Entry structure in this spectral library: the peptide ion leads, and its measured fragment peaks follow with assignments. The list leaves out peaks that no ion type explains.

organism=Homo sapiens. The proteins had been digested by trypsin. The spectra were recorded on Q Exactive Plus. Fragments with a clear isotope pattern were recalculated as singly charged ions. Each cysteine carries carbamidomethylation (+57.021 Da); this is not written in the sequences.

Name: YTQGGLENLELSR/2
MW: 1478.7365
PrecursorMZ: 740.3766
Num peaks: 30
101.07 22 immonium Q
136.08 34 immonium Y
171.11 6 int(GL)
175.12 13 y1+
186.09 4 int(QG)
212.10 3 int(TQ-H2O)
228.13 3 int(NL)
230.11 8 int(TQ)
237.12 23 a2+
247.11 12 b2-H2O+
262.15 13 y2+
265.12 13 b2+
287.13 2 int(TQG)
356.19 2 int(QGGL)
375.17 12 b3-H2O+
375.23 14 y3+
450.20 3 b4+
489.21 2 b5-H2O+
504.28 17 y4+
617.36 9 y5+
658.84 3 y12++
731.40 26 y6+
731.87 7 prec-NH3++
860.45 32 y7+
973.53 16 y8+
1030.55 21 y9+
1087.57 100 y10+
1197.62 71 y11-H2O+
1198.59 18 y11-NH3+
1215.63 37 y11+
ID confidence: almost certain, 99%

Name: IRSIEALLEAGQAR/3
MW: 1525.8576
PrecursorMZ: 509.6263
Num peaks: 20
101.07 6 immonium Q
102.06 11 immonium E
175.12 17 y1+
246.16 5 y2+
374.21 3 y3+
414.21 2 y4-NH3+
431.24 46 y4+
470.31 5 b4+
502.27 70 y5+
599.35 11 b5+
613.31 7 y6-H2O+
631.31 73 y6+
642.39 2 a6+
670.39 65 b6+
744.40 29 y7+
755.48 14 a7+
783.47 100 b7+
868.56 3 a8+
896.55 19 b8+
1025.59 6 b9+
ID confidence: almost certain, 99%

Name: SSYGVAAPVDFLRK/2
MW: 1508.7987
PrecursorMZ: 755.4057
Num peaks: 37
120.08 2 immonium F
129.10 10 y1-H2O+
130.09 1 y1-NH3+
136.08 31 immonium Y
147.11 2 y1+
175.07 1 b2+
197.13 1 int(PV)
221.09 1 int(YG)
228.13 9 int(GVA)
240.14 1 int(AAP)
251.10 1 int(SY)
299.17 2 int(GVAA)
320.13 9 b3-H2O+
320.16 5 int(YGV)
338.14 2 b3+
362.17 3 int(VDF)
377.15 7 b4-H2O+
395.16 25 b4+
407.20 2 int(SYGV)
466.23 16 a5+
473.28 1 y8++
476.22 7 b5-H2O+
494.22 10 b5+
537.27 2 a6+
547.26 8 b6-H2O+
563.37 11 y4+
565.26 6 b6+
608.31 3 a7+
618.29 4 b7-H2O+
636.30 7 b7+
678.39 2 y5+
874.51 100 y7+
945.55 51 y8+
1016.59 94 y9+
1115.66 7 y10+
1172.68 26 y11+
1335.74 19 y12+
ID confidence: almost certain, 99%

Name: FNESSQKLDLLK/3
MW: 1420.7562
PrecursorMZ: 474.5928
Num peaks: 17
102.06 2 immonium E
120.08 100 immonium F
129.10 24 y1-H2O+
130.09 10 y1-NH3+
147.11 17 y1+
244.09 2 int(NE)
245.09 2 b2-NH3+
260.20 7 y2+
262.12 4 b2+
373.28 2 y3+
571.82 5 y10-H2O++
601.39 3 y5+
729.48 2 y6+
944.58 2 y8+
1031.61 16 y9+
1160.65 14 y10+
1274.69 43 y11+
ID confidence: almost certain, 99%